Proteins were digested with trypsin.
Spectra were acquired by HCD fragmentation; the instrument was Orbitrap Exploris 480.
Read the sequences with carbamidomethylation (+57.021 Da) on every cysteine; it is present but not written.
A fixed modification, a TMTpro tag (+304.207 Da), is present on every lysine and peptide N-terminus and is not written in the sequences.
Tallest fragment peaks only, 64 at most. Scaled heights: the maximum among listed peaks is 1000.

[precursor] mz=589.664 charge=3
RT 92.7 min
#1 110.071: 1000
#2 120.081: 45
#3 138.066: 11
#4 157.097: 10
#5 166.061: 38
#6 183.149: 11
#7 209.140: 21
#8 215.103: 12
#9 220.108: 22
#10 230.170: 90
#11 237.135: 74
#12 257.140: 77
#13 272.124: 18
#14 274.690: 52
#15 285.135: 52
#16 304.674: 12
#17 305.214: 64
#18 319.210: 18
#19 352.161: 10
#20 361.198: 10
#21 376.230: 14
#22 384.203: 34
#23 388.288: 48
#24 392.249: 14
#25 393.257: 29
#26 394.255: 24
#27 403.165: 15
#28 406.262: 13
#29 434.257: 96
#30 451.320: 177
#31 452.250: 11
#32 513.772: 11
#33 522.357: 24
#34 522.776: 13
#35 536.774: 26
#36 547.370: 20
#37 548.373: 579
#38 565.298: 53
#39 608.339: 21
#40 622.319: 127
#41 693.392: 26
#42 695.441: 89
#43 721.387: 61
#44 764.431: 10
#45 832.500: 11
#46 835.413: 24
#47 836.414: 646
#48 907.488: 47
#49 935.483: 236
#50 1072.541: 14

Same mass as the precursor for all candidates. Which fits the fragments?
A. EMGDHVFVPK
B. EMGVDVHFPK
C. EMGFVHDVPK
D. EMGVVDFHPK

It is B, EMGVDVHFPK. Count the b and y ions that match: 6 for A, 13 for B, 6 for C and 9 for D.

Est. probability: 0.99
Marked peaks:
110.071  imm. H
120.081  imm. F
157.097  int(GV)
209.140  int(VH-28)
215.103  int(VD)
237.135  int(VH)
257.140  int(HF-28)
272.124  int(GVD)
274.690  y2^2
285.135  int(HF)
305.214  cleaved tag
352.161  int(DVH)
384.203  int(VHF)
403.165  int(MGVD)
406.262  a1
434.257  b1
451.320  y1
536.774  b7^2
548.373  y2
565.298  b2
622.319  b3
693.392  a4
695.441  y3
721.387  b4
832.500  y4
836.414  b5
907.488  a6
935.483  b6
1072.541  b7